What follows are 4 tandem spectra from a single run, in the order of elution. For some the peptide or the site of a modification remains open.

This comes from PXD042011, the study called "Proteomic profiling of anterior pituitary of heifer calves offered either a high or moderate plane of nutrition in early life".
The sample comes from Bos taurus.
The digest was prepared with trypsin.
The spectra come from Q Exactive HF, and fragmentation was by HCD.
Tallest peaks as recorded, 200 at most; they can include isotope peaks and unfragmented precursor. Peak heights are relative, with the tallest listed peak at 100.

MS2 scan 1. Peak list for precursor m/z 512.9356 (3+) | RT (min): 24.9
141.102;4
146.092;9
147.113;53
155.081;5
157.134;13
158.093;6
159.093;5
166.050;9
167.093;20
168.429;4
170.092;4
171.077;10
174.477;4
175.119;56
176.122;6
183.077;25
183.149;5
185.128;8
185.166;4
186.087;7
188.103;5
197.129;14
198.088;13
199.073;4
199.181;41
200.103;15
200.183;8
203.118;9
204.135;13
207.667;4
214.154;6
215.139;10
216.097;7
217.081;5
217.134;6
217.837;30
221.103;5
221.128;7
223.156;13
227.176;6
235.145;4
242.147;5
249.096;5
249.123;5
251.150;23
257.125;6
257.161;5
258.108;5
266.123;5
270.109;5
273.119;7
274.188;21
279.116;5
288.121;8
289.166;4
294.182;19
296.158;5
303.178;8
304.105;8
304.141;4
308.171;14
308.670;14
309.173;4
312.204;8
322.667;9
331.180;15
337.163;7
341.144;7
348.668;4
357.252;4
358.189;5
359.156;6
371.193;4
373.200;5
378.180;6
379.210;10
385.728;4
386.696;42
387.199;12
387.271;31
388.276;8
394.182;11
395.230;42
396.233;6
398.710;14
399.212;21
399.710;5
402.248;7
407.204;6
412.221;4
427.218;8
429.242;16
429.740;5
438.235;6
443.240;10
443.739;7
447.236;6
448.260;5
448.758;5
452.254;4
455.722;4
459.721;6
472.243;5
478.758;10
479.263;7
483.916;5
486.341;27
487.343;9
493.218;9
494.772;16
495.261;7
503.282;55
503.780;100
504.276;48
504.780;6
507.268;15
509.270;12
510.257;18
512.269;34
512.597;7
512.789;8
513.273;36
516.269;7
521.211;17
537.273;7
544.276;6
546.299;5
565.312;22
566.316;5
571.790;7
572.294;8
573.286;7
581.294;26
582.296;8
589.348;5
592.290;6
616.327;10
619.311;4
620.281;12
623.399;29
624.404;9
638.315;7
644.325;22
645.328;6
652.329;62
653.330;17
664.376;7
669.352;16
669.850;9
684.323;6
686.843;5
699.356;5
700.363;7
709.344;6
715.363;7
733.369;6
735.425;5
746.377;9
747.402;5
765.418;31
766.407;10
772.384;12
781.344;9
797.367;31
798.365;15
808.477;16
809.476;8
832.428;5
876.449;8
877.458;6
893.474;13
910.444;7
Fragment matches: 147.113 (y1+), 183.077 (b2-NH3+), 200.103 (b2+), 258.108 (internal AAD), 270.109 (internal ADT-H2O), 288.121 (internal ADT), 294.182 (y2+), 322.667 (b5++), 359.156 (internal AADT), 371.193 (internal LAAD), 378.180 (b6-NH3++), 379.210 (internal LHQ), 386.696 (b6++), 387.199 (b6++ iso1), 394.182 (b3+), 395.230 (y3+), 396.233 (y3+ iso1), 438.235 (y8-H2O++), 443.240 (b7++), 443.739 (b7++ iso1), 447.236 (y8++), 478.758 (b8++), 479.263 (b8++ iso1), 507.268 (b4+), 510.257 (y4+), 571.790 (b10++), 572.294 (b10++ iso1), 573.286 (internal QH[Carbamidomethyl]LH), 581.294 (y5+), 582.296 (y5+ iso1), 644.325 (b5+), 645.328 (b5+ iso1), 652.329 (y6+), 653.330 (y6+ iso1), 669.352 (y11++), 669.850 (y11++ iso1), 686.843 (b12-H2O++), 747.402 (y7-H2O+), 765.418 (y7+), 772.384 (b6+), 876.449 (y8-NH3+), 877.458 (y8-NH3+ iso1), 893.474 (y8+)
Plausible peptides:
1. AQH[Carbamidomethyl]LHQLAADTFK 0.50
2. AQHLH[Carbamidomethyl]QLAADTFK 0.25
These differ only in where the modification sits.

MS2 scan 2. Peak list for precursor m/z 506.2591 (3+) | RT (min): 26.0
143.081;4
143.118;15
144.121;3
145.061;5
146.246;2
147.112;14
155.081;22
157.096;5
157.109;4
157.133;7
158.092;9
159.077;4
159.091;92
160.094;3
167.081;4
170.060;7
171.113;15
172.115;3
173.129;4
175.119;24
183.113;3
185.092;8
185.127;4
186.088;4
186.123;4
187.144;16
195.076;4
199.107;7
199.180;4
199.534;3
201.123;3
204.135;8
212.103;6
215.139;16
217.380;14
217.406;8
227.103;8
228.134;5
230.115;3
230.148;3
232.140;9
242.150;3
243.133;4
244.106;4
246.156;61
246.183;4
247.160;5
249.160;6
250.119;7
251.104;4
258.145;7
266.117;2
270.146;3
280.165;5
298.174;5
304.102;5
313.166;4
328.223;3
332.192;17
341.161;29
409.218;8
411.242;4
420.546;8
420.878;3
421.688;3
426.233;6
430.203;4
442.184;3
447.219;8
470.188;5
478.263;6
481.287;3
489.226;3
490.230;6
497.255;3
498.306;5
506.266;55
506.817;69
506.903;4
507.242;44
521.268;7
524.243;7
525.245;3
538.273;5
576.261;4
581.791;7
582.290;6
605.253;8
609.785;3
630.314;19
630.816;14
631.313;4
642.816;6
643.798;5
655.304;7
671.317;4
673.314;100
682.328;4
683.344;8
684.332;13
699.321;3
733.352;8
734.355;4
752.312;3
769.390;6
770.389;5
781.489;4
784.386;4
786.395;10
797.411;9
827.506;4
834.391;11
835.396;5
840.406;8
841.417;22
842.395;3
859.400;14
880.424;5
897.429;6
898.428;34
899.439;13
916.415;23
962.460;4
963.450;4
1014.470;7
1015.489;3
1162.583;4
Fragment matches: 145.061 (b2+), 157.109 (y1-H2O+), 158.092 (y1-NH3+), 175.119 (y1+), 230.148 (a3+), 246.156 (y2+), 247.160 (y2+ iso1), 258.145 (b3+), 420.546 (y11+++), 420.878 (y11+++ iso1), 490.230 (y4+), 538.273 (y9++), 581.791 (y10++), 582.290 (y10++ iso1), 605.253 (y5+), 630.314 (y11++), 630.816 (y11++ iso1), 631.313 (y11++ iso2), 733.352 (y6+), 734.355 (y6+ iso1), 834.391 (y7+), 835.396 (y7+ iso1), 962.460 (y8+), 1162.583 (y10+)
Plausible peptides:
1. SGLPSLQTKDEDAR 0.99
Bond coverage: 11 of 13

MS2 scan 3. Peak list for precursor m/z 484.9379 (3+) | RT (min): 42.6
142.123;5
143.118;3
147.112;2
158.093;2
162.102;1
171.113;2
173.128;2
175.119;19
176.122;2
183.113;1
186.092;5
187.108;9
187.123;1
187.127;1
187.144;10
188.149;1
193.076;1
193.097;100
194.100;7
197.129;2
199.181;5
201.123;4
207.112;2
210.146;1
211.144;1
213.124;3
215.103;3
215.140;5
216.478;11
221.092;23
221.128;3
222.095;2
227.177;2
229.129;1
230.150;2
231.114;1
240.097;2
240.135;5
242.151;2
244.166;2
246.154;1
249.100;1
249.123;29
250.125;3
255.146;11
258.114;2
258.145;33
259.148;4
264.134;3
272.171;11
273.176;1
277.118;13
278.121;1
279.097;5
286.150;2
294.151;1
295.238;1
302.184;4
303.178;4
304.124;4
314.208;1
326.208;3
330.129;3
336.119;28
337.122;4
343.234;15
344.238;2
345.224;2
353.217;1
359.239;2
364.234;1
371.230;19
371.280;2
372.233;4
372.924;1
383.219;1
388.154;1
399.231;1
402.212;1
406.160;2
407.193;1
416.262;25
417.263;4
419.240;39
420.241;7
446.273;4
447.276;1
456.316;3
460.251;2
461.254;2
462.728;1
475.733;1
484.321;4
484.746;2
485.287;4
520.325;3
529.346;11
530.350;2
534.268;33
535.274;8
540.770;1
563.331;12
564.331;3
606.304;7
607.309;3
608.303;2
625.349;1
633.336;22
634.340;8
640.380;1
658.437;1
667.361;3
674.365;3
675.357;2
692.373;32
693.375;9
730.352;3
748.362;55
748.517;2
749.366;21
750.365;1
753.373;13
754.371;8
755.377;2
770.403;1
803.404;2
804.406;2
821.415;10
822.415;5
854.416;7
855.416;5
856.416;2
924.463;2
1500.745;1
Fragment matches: 158.093 (y1-NH3+), 175.119 (y1+), 176.122 (y1+ iso1), 199.181 (a2+), 227.177 (b2+), 229.129 (y2-NH3+), 246.154 (y2+), 359.239 (y3+), 364.234 (b3+), 399.231 (y4-NH3+), 416.262 (y4+), 417.263 (y4+ iso1), 462.728 (b8++), 520.325 (b5+), 529.346 (y5+), 530.350 (y5+ iso1), 640.380 (y6-NH3+), 667.361 (b6+), 924.463 (b8+)
Plausible peptides:
1. LLHGVM[Oxidation]EQLGIAR 0.90
Bond coverage: 9 of 12

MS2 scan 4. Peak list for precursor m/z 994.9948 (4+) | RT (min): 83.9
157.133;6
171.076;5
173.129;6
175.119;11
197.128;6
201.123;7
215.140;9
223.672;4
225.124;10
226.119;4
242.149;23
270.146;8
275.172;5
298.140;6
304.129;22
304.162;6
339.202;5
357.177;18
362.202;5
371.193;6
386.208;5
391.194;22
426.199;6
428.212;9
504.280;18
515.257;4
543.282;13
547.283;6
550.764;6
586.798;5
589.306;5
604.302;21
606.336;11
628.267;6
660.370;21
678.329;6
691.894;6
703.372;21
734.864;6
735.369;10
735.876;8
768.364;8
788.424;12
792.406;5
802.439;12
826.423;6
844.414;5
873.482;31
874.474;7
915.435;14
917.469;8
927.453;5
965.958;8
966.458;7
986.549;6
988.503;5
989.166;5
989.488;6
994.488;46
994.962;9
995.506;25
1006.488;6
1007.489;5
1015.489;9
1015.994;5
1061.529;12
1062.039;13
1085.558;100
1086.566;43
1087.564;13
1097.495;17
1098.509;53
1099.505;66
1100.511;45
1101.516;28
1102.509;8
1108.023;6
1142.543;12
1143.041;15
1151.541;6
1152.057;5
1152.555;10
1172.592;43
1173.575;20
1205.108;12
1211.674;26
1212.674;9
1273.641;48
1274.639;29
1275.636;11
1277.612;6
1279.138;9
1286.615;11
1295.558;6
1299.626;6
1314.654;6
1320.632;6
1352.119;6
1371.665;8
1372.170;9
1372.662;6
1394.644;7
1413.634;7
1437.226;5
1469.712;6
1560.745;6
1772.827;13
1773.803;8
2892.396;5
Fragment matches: 157.133 (a2+), 173.129 (internal VT-CO), 175.119 (y1+), 197.128 (internal LT-H2O), 201.123 (internal VT), 215.140 (internal LT), 298.140 (internal PAE), 304.162 (y2+), 357.177 (internal AADV), 386.208 (y7-NH3++), 391.194 (y3+), 426.199 (internal PAEQ), 504.280 (y4+), 543.282 (y10++), 586.798 (y11++), 660.370 (y6+), 788.424 (y7+), 915.435 (b17++), 917.469 (y8+), 965.958 (b18++), 966.458 (b18++ iso1), 988.503 (y9+), 994.488 (parent++++), 1006.488 (b19-H2O++), 1015.489 (b19++), 1015.994 (b19++ iso1), 1085.558 (y10+), 1086.566 (y10+ iso1), 1087.564 (y10+ iso2), 1099.505 (b21-NH3++), 1108.023 (b21++), 1142.543 (b22-H2O++), 1143.041 (b22-H2O++ iso1), 1151.541 (b22++), 1172.592 (y11+), 1273.641 (y12+), 1274.639 (y12+ iso1), 1275.636 (y12+ iso2), 1286.615 (b25-NH3++), 1295.558 (b12+), 1394.644 (b13+)
Plausible peptides:
1. ALEEEIESHAADVHQAVTVGQSLSSLTSPAEQGVLSER via the M+2 peak 0.90
Bond coverage: 18 of 37